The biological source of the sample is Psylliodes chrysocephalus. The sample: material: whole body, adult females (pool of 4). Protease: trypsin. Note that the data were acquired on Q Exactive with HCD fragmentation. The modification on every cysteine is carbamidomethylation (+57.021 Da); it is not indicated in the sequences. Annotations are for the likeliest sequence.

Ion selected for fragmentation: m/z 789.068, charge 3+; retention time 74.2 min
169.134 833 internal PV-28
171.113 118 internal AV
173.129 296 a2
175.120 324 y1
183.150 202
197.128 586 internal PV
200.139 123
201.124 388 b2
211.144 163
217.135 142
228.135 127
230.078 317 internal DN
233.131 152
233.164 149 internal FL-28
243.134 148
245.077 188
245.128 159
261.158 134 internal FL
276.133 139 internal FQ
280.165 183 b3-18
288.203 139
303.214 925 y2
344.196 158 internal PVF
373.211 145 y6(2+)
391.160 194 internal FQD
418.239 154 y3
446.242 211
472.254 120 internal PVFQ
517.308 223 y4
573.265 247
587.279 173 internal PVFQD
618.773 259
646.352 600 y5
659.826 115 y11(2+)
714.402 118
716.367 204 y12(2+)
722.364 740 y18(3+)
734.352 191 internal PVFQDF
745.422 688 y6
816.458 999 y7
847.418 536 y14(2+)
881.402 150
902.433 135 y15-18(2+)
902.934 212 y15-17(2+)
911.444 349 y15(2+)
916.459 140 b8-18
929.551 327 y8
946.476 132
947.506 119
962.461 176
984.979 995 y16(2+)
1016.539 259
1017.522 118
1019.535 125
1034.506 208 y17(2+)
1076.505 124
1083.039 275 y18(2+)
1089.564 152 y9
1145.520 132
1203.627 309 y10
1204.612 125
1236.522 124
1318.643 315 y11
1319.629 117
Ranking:
  LSPVFQDFLDNCLAVEVDKR - 99%
Molecular formula: C105H165N27O33S
Calculated monoisotopic mass: 2364.1784 Da
Backbone bonds with an ion: 17 of 19
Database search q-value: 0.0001
Protein's organism: Psylliodes chrysocephalus
Precursor neutral mass: 2364.182 Da
Order not shown by the fragments: L1-S2, D7-F8